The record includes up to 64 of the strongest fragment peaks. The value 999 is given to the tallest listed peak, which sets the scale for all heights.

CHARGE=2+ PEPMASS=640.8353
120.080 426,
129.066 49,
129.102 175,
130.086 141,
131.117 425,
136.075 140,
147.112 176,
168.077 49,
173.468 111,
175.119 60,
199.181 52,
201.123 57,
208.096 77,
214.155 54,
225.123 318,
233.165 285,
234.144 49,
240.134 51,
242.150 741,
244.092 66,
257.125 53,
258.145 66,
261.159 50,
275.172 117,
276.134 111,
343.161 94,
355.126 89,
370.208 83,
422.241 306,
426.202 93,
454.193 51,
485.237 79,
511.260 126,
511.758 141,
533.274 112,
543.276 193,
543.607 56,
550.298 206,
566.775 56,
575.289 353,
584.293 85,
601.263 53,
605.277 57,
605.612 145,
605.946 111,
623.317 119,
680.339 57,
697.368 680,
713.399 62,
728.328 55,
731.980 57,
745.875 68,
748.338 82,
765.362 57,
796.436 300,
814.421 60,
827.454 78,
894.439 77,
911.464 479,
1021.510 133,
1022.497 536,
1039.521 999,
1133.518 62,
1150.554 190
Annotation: 147.112: y1 +K | 275.172: y2 +Q | 422.241: y3 +F | 550.298: y4 +Q | 697.368: y5 +F | 796.436: y6 +V | 911.464: y7 +D | 1039.521: y8 +Q | 242.150: b2 +LQ | 370.208: b3 +Q | 485.237: b4 +D | 129.102: y1-H2O | 130.086: y1-NH3 | 258.145: y2-NH3 | 533.274: y4-NH3 | 680.339: y5-NH3 | 894.439: y7-NH3 | 1021.510: y8-H2O | 1022.497: y8-NH3 | 511.260: y8-H2O^2 | 1150.554: y9-NH3 | 575.289: y9-H2O^2 | 225.123: b2-NH3 | 214.155: a2 | 244.092: int(QD) | 257.125: int(QQ) | 276.134: int(FQ) | 343.161: int(QDV) | 120.080: Imm-F | 511.758: y8-H2O^2 isotope
Best match: LQQDVFQFQK
Conf.: 0.99
Precursor mass error: -0.0 ppm
Intensity explained: 70%
Cleavages seen: 8 of 9
Order not shown by the fragments: L1-Q2

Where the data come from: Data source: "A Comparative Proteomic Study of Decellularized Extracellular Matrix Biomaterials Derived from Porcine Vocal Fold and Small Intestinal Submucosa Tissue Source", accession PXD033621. Organism(s): Sus scrofa. Vocal fold dECM made by NaCl lysis, nuclease and isopropanol washes, then cryomilling. Lysates run as a single stacking gel band, reduced with DTT, alkylated with iodoacetic acid, trypsin digested. Nano-LC C18 3 h gradient, Orbitrap Fusion, HCD top speed. Experimental condition: material: vocal fold; treatment: decellularized. The peptides result from digestion with trypsin. The instrument was Orbitrap Fusion.